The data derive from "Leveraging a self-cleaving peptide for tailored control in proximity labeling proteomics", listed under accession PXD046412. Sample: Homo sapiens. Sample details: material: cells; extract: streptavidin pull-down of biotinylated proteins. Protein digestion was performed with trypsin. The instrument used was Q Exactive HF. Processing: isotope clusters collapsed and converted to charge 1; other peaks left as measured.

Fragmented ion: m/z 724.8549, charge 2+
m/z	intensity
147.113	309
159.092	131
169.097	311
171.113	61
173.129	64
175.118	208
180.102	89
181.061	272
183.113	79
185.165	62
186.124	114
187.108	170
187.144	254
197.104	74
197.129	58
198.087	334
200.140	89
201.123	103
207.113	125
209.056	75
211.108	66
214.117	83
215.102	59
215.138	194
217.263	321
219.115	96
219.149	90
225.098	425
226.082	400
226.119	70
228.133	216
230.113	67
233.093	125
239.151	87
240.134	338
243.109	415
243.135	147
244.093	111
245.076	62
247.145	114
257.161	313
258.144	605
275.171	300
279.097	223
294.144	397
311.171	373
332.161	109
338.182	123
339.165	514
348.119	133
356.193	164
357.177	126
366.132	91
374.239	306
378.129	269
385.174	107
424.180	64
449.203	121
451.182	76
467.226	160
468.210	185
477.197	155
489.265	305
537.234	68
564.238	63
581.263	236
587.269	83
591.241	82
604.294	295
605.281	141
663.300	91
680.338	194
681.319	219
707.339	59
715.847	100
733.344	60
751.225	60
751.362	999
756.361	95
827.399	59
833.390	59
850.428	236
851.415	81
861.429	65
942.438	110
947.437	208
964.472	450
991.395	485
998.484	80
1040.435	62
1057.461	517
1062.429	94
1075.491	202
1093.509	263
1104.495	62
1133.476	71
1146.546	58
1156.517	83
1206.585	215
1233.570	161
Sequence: QNLENVFDDVQK
Posterior probability: 99%
PTMs: none
Elemental formula: C62H97N17O23
Backbone bonds with an ion: 10 of 11
Protein match: Golgin subfamily A member 4 (GOLGA4, Q13439)
Organism: Homo sapiens
Observed mass: 1447.695 Da
Explained peaks:
mz,ion
147.11,y1
275.17,y2
374.24,y3
489.27,y4
604.29,y5
751.36,y6
850.43,y7
964.47,y8
1093.51,y9
243.11,b2
356.19,b3
257.16,y2-H2O
258.14,y2-NH3
587.27,y5-NH3
733.34,y6-H2O
947.44,y8-NH3
225.10,b2-H2O
226.08,b2-NH3
338.18,b3-H2O
339.17,b3-NH3
467.23,b4-H2O
468.21,b4-NH3
581.26,b5-H2O
680.34,b6-H2O
681.32,b6-NH3
827.40,b7-H2O
942.44,b8-H2O
1057.46,b9-H2O
1156.52,b10-H2O
715.85,precursor-H2O++
186.12,int(NV-CO)
187.11,int(DV-CO)
200.14,int(NL-CO)
214.12,int(NV)
215.10,int(DV)
215.14,int(LE-CO)
219.15,int(VF-CO)
228.13,int(NL)
243.14,int(LE)
244.09,int(EN)
247.15,int(VF)
357.18,int(NLE)
378.13,int(FDD)
477.20,int(VFDD)